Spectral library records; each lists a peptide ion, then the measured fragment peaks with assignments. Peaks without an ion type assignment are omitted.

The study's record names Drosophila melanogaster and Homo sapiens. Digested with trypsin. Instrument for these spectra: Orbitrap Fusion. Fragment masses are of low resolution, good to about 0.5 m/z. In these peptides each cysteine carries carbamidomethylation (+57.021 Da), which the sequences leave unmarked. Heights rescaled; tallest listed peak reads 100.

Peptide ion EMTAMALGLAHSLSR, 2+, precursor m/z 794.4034
157.08 12 y1-H2O
175.15 22 y1
233.04 19 a2
243.07 16 b2-H2O
261.04 21 b2
344.06 28 b3-H2O
357.16 9 y3-H2O
362.01 16 b3
375.13 14 y3
415.08 32 b4-H2O
433.16 18 b4
462.17 14 y4
546.12 11 b5-H2O
599.21 26 y5
600.27 12 y5 iso1
617.22 23 b6-H2O
635.25 11 b6
670.27 41 y6
783.43 20 y7
785.40 34 parent-H2O(2+)
805.39 9 b8
840.34 100 y8
841.29 32 y8 iso1
900.30 12 b9-H2O
953.42 56 y9
954.47 19 y9 iso1
1024.44 59 y10
1025.42 30 y10 iso1
1155.48 33 y11
1156.54 20 y11 iso1
1226.63 15 y12
Match confidence: 99%

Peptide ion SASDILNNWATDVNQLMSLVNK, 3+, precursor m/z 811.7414
130.05 38 y1-NH3
147.09 23 y1
243.07 26 y2-H2O
261.09 70 y2
342.13 32 y3-H2O
343.12 37 y3-NH3 or b4-H2O
360.21 66 y3
361.08 86 b4
455.23 15 y4-H2O
456.17 42 b5-H2O or y4-NH3
473.18 31 y4
474.15 55 b5
560.23 65 y5
561.29 21 y5 iso1
587.21 31 b6 or b11(2+)
691.27 100 y6
692.21 32 y6 iso1
701.28 14 b7
804.33 60 y7
805.29 33 y7 iso1
815.36 35 b8 or b15(2+)
984.38 24 b9-NH3
1046.42 46 y9
1047.52 16 y9 iso1
Match confidence: 99%

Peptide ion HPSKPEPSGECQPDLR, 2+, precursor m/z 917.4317
235.06 28 b2
288.14 16 y2
303.98 4 b3-H2O
432.24 6 b4-H2O
579.46 9 y10(2+)
659.25 6 b6-NH3
849.17 8 y15(2+)
908.43 100 parent-H2O(2+)
974.36 4 y8
1158.46 9 y10
1287.38 3 y11
1384.53 3 y12
Match confidence: 99%